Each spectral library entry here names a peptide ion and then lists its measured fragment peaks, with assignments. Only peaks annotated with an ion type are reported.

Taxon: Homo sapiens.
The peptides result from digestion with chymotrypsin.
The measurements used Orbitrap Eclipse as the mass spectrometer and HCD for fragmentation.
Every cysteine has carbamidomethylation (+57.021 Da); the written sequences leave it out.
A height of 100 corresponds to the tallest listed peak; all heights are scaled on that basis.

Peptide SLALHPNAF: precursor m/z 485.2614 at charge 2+
{120.081, 14.6} [immonium F]
{166.086, 13.8} [y1]
{173.129, 100.0} [a2]
{186.088, 1.7} [NA internal]
{201.124, 19.5} [b2]
{212.103, 8.6} [PN internal]
{223.155, 1.2} [LH-CO internal]
{235.119, 4.5} [HP internal]
{237.124, 2.4} [y2]
{251.151, 2.8} [LH internal]
{272.161, 4.3} [b3]
{283.141, 8.8} [PNA internal]
{322.188, 33.7} [ALH internal]
{349.163, 1.3} [HPN internal]
{351.168, 1.6} [y3]
{420.201, 1.6} [HPNA internal]
{430.208, 1.5} [y4-H2O]
{431.194, 4.5} [y4-NH3]
{435.270, 1.4} [LALH internal]
{448.220, 25.0} [y4]
{494.310, 4.5} [a5]
{522.304, 6.1} [b5]
{585.279, 6.2} [y5]
{698.363, 3.0} [y6]
{733.399, 3.7} [b7]
{752.376, 4.2} [y7-NH3]
{769.399, 25.0} [y7]
{776.442, 3.0} [a8]
{804.437, 4.3} [b8]
Conf.: near certain, 99%

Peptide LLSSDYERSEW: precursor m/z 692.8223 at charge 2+
{136.076, 4.7} [immonium Y]
{159.092, 2.2} [immonium W]
{199.181, 47.6} [a2]
{201.123, 3.1} [LS internal]
{205.097, 7.1} [y1]
{227.175, 22.2} [b2]
{272.088, 1.6} [SSD-H2O internal]
{290.099, 2.0} [SSD internal]
{293.115, 2.2} [YE internal]
{296.197, 2.0} [b3-H2O]
{314.208, 2.3} [b3]
{577.274, 5.7} [y4]
{706.316, 6.7} [y5]
{869.379, 22.1} [y6]
{984.406, 12.7} [y7]
{1071.438, 20.6} [y8]
{1140.461, 5.0} [y9-H2O]
{1152.558, 2.9} [a10]
{1158.469, 100.0} [y9]
{1180.545, 5.2} [b10]
{1271.552, 11.9} [y10]
Conf.: near certain, 98%

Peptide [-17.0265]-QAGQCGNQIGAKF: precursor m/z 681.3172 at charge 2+
{120.081, 95.2} [immonium F]
{133.043, 49.0} [immonium C(cam)]
{166.086, 65.1} [y1]
{294.180, 78.8} [y2]
{368.157, 100.0} [b4]
{422.241, 88.0} [y4]
{528.190, 59.6} [b5]
{535.326, 55.6} [y5]
{827.308, 60.8} [b8]
{834.448, 92.3} [y8]
{994.481, 82.5} [y9]
Conf.: near certain, 99%

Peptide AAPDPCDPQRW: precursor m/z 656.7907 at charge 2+
{141.102, 3.2} [AP-CO internal]
{143.081, 4.7} [b2]
{169.097, 3.0} [AP internal]
{185.092, 16.4} [PD-CO internal]
{213.087, 43.8} [PD internal]
{230.096, 2.8} [PC-CO internal]
{258.091, 6.0} [PC internal]
{373.118, 18.9} [DPC internal]
{472.236, 2.7} [y3-NH3]
{479.715, 97.7} [y7++]
{537.229, 6.0} [y8++]
{585.199, 9.6} [PDPCD internal]
{585.756, 19.1} [y9++]
{586.311, 71.2} [y4]
{621.277, 4.4} [y10++]
{701.339, 16.6} [y5]
{861.371, 18.7} [y6]
{941.397, 2.8} [y7-NH3]
{958.423, 100.0} [y7]
{1073.449, 13.7} [y8]
{1170.505, 9.8} [y9]
Conf.: near certain, 99%

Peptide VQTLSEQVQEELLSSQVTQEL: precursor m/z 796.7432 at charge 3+
{132.102, 46.2} [y1]
{183.112, 15.3} [LS-H2O internal]
{201.123, 18.7} [LS internal]
{211.108, 20.9} [b2-NH3]
{212.102, 22.0} [QT-H2O internal]
{216.097, 21.3} [SQ internal]
{228.134, 81.3} [b2]
{230.113, 70.6} [QT internal]
{240.097, 20.2} [EQ-H2O internal]
{241.082, 38.5} [EE-H2O internal]
{243.134, 100.0} [y2-H2O]
{258.108, 65.5} [EQ internal]
{259.092, 22.8} [EE internal]
{303.129, 22.8} [SSQ internal]
{311.171, 45.4} [b3-H2O]
{315.167, 14.1} [SQV internal]
{329.182, 60.3} [b3]
{345.139, 17.9} [SEQ internal]
{359.156, 34.7} [TQE internal]
{369.140, 16.4} [QEE-H2O internal]
{371.194, 35.4} [y3-H2O]
{372.178, 23.6} [y3-NH3]
{387.151, 28.8} [QEE internal]
{389.201, 17.2} [y3]
{402.197, 18.9} [SSQV internal]
{416.214, 20.7} [LSSQ internal]
{424.255, 24.0} [b4-H2O]
{442.270, 17.0} [b4]
{458.227, 22.9} [LSEQ internal]
{473.226, 15.8} [y4-NH3]
{485.237, 21.3} [EQVQ internal]
{490.250, 16.1} [y4]
{500.239, 14.6} [QEEL internal]
{511.288, 17.4} [b5-H2O]
{529.299, 23.4} [b5]
{640.331, 29.5} [b6-H2O]
{658.342, 34.0} [b6]
{768.390, 35.9} [b7-H2O]
{769.384, 30.7} [b7-NH3]
{786.401, 69.7} [b7]
{867.459, 36.3} [b8-H2O]
{885.472, 31.9} [b8]
{1013.520, 19.3} [b9]
{1142.567, 15.7} [b10]
{1253.603, 20.4} [b11-H2O]
{1254.611, 22.6} [b11-H2O M+1]
{1271.612, 41.6} [b11]
{1384.680, 14.3} [b12]
Conf.: near certain, 99%

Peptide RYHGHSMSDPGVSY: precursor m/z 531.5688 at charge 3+
{136.076, 23.1} [immonium Y]
{155.081, 8.7} [PG internal]
{182.081, 57.5} [y1]
{187.108, 2.8} [VS internal]
{251.103, 5.7} [y2-H2O]
{269.113, 54.2} [y2]
{320.171, 2.8} [b2]
{326.160, 3.7} [b5++]
{341.182, 5.3} [PGVS internal]
{360.671, 7.2} [b6-H2O++]
{369.675, 12.0} [b6++]
{426.192, 3.6} [b7-H2O++]
{435.196, 4.4} [b7++]
{457.232, 7.4} [b3]
{469.707, 6.0} [b8-H2O++]
{478.712, 6.3} [b8++]
{514.254, 5.2} [b4]
{527.220, 23.1} [b9-H2O++]
{536.225, 100.0} [b9++]
{584.751, 9.5} [b10++]
{604.257, 12.1} [b11-H2O++]
{613.262, 64.4} [b11++]
{651.311, 13.7} [b5]
{662.797, 5.3} [b12++]
{697.314, 3.0} [b13-H2O++]
{697.809, 3.7} [b13-H2O++ M+1]
{738.344, 3.5} [b6]
{869.382, 7.4} [b7]
{938.401, 2.9} [b8-H2O]
{1053.423, 4.3} [b9-H2O]
{1054.424, 5.0} [b9-NH3]
{1071.439, 41.3} [b9]
{1225.511, 7.9} [b11]
Conf.: near certain, 99%